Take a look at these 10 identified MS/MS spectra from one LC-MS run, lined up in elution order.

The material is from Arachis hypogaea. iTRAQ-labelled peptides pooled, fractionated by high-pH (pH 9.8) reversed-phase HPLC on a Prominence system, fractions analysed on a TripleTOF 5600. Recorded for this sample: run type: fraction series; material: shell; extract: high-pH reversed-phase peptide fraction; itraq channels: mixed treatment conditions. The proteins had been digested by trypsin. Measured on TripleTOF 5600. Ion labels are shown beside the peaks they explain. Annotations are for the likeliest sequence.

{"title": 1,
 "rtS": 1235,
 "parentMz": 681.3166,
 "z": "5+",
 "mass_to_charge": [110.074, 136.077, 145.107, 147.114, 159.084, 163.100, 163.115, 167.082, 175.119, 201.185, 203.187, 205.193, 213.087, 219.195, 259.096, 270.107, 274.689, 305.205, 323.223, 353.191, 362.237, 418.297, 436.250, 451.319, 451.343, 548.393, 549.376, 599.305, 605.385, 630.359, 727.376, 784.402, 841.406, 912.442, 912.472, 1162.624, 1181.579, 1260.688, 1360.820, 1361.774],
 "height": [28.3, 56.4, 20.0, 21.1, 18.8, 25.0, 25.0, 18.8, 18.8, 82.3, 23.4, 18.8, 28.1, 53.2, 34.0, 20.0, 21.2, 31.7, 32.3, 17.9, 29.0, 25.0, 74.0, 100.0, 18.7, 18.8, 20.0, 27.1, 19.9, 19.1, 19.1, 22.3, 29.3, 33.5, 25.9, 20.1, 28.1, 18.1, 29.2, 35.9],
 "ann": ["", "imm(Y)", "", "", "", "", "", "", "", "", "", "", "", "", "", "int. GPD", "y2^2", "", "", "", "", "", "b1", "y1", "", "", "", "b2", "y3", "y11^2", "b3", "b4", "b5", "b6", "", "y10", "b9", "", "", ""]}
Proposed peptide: [iTRAQ8plex]-MYQGGAGPDMGAGAMDDDVPPSASSGAGPK[iTRAQ8plex] [90%]
Theoretical neutral mass: 3401.5788 Da
Precursor mass error: -9.4 ppm
Share of listed intensity explained: 41%
Bond coverage: 12 of 29
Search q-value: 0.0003
Protein: Heat shock cognate 70 kDa protein (Ahy_A04g017192, A0A445DA84)
Taxon: Arachis hypogaea

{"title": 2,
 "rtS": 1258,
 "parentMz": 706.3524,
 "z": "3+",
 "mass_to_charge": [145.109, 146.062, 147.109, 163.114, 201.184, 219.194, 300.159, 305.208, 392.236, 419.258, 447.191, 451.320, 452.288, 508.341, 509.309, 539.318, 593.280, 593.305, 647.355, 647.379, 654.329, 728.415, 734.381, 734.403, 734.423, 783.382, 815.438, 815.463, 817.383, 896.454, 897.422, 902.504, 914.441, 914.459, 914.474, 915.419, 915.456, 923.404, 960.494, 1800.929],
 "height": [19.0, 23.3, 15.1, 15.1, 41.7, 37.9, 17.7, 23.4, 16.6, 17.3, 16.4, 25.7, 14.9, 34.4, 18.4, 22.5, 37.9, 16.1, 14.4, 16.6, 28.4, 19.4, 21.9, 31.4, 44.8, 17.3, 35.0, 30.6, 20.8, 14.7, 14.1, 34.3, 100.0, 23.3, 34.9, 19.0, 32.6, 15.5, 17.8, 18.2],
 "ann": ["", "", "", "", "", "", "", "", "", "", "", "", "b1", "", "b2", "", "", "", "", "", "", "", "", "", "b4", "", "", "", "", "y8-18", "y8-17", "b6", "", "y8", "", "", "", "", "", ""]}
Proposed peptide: [iTRAQ8plex]-FGPQPAMAVPPAQQMSR [90%]
Theoretical neutral mass: 2116.0865 Da
Precursor mass error: -24.1 ppm
Share of listed intensity explained: 16%
Bond coverage: 5 of 16
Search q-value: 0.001

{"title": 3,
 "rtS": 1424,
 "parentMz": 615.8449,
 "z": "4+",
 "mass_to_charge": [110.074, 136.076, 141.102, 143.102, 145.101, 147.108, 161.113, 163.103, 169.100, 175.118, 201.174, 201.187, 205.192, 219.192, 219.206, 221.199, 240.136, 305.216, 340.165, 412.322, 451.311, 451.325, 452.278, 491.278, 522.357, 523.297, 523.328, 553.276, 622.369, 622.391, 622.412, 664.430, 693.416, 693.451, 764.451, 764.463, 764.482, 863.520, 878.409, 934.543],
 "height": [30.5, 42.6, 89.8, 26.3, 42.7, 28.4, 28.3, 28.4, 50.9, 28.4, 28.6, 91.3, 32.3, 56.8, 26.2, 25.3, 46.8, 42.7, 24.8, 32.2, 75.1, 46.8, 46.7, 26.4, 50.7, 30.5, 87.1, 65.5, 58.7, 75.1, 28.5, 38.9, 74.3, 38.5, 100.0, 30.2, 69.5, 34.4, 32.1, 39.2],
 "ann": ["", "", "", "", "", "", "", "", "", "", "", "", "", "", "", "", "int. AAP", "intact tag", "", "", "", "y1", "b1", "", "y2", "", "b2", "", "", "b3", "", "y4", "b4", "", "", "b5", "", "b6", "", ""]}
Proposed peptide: [iTRAQ8plex]-FAVAAVAAPAAGAGGAPAAAAAK[iTRAQ8plex] [90%]
Theoretical neutral mass: 2459.4110 Da
Precursor mass error: -24.6 ppm
Share of listed intensity explained: 31%
Bond coverage: 9 of 22
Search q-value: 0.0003
Protein: 60S acidic ribosomal protein P0 (Ahy_B07g087898, A0A444YD77)
Taxon: Arachis hypogaea

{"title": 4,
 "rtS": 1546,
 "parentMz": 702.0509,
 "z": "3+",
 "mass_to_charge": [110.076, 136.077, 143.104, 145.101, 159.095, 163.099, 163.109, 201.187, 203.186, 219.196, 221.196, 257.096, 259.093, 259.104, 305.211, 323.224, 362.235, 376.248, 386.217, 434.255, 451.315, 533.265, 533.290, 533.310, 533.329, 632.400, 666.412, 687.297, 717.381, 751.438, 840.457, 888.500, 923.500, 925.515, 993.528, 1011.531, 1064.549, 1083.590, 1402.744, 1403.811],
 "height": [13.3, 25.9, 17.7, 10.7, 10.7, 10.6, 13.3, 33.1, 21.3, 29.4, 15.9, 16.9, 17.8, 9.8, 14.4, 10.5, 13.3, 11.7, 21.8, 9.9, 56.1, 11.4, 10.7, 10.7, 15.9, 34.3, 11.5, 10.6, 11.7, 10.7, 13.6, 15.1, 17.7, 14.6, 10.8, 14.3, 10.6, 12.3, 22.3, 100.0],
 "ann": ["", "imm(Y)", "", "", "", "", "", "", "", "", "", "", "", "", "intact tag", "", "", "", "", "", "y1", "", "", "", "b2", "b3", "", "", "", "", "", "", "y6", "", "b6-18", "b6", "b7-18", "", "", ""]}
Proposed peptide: [iTRAQ8plex]-LDVYESAVGDSNVK[iTRAQ8plex] [90%]
Theoretical neutral mass: 2103.1309 Da
Precursor mass error: -0.0 ppm
Share of listed intensity explained: 27%
Bond coverage: 5 of 13
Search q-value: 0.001

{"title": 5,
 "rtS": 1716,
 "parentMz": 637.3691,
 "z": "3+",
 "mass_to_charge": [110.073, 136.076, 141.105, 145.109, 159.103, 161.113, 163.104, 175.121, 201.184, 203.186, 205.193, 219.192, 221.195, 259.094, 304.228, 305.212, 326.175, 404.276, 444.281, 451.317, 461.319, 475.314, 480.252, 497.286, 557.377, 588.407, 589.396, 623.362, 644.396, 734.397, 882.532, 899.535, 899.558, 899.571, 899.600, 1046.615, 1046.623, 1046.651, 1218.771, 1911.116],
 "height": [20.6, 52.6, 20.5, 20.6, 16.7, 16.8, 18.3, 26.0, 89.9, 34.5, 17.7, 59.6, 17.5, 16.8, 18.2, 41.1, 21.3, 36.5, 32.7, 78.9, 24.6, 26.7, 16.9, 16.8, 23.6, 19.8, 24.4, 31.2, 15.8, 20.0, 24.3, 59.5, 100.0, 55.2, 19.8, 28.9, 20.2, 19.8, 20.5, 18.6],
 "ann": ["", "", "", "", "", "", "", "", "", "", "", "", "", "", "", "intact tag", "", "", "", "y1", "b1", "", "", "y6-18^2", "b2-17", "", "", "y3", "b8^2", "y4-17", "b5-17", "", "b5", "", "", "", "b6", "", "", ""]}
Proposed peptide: [iTRAQ8plex]-RIPLDFLQGDK[iTRAQ8plex] [99%]
Theoretical neutral mass: 1909.1247 Da
Precursor mass error: -20.5 ppm
Share of listed intensity explained: 32%
Bond coverage: 5 of 10
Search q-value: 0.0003

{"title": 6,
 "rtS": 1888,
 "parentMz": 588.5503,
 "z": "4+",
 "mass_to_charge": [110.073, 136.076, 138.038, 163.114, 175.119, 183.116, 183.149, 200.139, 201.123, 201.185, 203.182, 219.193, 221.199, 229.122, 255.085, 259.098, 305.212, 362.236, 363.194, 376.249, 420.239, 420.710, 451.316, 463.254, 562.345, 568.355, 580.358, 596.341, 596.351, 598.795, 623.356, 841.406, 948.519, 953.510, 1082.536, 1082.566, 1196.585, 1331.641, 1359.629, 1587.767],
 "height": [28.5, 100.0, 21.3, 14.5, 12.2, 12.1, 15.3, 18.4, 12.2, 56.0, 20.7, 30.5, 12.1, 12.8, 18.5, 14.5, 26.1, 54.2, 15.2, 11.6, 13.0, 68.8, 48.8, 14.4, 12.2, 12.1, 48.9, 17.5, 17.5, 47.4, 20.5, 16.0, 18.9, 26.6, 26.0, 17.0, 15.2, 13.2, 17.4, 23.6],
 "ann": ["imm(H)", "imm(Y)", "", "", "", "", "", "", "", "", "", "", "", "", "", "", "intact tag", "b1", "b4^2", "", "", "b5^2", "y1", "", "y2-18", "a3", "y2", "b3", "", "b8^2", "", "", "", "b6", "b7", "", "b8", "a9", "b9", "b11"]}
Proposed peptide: [iTRAQ8plex]-GPHEDLENYLDAIEK[iTRAQ8plex] [99%]
Theoretical neutral mass: 2350.2266 Da
Precursor mass error: -23.2 ppm
Share of listed intensity explained: 60%
Bond coverage: 11 of 14
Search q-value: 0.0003

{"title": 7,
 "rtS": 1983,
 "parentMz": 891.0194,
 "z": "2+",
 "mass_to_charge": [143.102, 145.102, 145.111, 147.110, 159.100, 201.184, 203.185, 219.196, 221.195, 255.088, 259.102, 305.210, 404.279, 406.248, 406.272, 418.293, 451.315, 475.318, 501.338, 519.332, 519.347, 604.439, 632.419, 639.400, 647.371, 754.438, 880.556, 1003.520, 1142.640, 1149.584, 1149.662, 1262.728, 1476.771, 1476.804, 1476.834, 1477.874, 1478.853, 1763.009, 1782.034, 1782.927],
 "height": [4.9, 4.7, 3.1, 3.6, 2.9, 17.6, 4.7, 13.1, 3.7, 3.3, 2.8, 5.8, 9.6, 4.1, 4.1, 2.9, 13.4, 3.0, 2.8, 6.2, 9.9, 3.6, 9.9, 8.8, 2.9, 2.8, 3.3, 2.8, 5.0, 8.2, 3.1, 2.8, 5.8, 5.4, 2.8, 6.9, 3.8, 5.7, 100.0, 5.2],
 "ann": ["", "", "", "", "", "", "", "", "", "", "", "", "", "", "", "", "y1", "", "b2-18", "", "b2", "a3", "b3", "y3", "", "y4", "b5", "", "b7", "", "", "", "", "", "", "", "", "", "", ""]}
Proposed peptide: [iTRAQ8plex]-TLIFTFDSTK[iTRAQ8plex] [99%]
Theoretical neutral mass: 1780.0232 Da
Precursor mass error: +0.6 ppm
Share of listed intensity explained: 19%
Bond coverage: 6 of 9
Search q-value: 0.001
Protein: carotenoid 9,10-dioxygenase (Ahy_B08g089822, A0A444XYY6)
Taxon: Arachis hypogaea

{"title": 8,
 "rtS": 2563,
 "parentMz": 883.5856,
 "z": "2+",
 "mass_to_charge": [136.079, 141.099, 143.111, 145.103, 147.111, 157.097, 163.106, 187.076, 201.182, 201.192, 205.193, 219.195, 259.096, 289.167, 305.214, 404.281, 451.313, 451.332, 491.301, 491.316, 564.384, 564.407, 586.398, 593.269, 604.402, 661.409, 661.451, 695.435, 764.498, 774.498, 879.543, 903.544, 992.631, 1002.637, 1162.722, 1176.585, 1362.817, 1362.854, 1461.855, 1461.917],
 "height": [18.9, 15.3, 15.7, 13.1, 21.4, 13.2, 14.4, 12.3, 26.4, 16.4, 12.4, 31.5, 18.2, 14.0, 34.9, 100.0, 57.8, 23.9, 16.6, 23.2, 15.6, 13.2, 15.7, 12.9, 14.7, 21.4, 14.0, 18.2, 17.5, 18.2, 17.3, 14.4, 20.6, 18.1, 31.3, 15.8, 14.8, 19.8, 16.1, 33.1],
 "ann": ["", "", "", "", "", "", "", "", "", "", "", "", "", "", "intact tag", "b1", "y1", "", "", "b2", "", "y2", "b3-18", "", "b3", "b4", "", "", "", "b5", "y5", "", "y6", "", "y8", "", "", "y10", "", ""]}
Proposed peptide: [iTRAQ8plex]-VSIGILDVTLK[iTRAQ8plex] [99%]
Theoretical neutral mass: 1765.1174 Da
Precursor mass error: +22.2 ppm
Share of listed intensity explained: 45%
Bond coverage: 8 of 10
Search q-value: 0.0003
Protein: Peptidyl-prolyl cis-trans isomerase (Ahy_A09g041391, A0A445BCM2)
Taxon: Arachis hypogaea

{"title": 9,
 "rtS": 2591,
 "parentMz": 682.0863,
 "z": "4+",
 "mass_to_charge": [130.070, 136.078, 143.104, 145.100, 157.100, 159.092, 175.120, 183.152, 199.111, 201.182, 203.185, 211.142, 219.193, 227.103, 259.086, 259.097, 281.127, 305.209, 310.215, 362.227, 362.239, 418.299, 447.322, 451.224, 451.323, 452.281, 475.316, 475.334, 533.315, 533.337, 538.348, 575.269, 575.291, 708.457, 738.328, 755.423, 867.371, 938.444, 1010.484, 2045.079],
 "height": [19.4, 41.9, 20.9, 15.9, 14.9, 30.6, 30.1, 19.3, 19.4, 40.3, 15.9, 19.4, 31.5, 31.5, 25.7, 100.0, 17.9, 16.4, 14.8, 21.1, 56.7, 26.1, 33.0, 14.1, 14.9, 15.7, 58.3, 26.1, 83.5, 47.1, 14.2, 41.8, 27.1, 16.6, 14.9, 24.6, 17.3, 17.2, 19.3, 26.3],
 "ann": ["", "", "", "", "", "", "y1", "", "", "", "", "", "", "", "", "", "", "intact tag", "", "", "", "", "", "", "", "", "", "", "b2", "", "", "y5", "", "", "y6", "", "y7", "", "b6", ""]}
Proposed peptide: [iTRAQ8plex]-LDFQSDEPELPLVAEYPSSER [90%]
Theoretical neutral mass: 2724.3437 Da
Precursor mass error: -10.1 ppm
Share of listed intensity explained: 20%
Bond coverage: 6 of 20
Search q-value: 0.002

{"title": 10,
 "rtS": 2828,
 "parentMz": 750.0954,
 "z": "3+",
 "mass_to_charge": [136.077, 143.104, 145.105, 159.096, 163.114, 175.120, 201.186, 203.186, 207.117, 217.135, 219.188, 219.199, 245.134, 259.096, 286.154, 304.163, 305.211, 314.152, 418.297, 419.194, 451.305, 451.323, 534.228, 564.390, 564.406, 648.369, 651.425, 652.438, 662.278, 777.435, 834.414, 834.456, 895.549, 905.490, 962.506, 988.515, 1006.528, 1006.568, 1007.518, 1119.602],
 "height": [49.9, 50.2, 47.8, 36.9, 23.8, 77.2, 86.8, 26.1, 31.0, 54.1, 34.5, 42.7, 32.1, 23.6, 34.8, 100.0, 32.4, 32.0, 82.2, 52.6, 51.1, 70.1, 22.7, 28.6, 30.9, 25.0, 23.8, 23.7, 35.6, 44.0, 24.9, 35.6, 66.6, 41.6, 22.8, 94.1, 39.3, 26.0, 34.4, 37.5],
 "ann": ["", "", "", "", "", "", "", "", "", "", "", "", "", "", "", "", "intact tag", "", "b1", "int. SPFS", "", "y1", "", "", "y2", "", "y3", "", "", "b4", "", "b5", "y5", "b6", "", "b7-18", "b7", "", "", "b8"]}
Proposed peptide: [iTRAQ8plex]-ITEEGATLFSPFSLK[iTRAQ8plex] [99%]
Theoretical neutral mass: 2247.2612 Da
Precursor mass error: +1.4 ppm
Share of listed intensity explained: 38%
Bond coverage: 10 of 14
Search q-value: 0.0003
Protein: Proteasome subunit beta (Ahy_A09g044335, A0A445BJX1)
Taxon: Arachis hypogaea